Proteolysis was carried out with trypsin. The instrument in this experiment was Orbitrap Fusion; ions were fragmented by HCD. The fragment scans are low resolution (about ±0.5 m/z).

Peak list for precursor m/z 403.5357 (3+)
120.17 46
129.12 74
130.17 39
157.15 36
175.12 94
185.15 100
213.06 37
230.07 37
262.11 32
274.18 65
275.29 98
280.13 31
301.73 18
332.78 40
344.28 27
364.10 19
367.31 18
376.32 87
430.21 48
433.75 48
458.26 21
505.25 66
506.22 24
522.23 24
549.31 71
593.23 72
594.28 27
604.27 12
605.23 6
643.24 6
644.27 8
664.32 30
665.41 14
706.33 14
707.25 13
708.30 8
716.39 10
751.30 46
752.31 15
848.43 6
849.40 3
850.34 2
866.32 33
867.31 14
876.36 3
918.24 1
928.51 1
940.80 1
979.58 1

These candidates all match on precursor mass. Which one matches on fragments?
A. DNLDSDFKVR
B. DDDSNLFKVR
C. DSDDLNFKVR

A

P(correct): 99%
Ion assignments:
ion	m/z
imm(F)	120.17
y1-H2O	157.15
y1	175.12
b2-NH3	213.06
b2	230.07
y2	274.18
y4^2	275.29
y5^2	332.78
y6-H2O^2	367.31
y6^2	376.32
y7^2	433.75
b4	458.26
y4	549.31
b6-NH3	643.24
y5	664.32
y5+i	665.41
y6	751.30
y6+i	752.31
y7-H2O	848.43
y7	866.32
y7+i	867.31
y8	979.58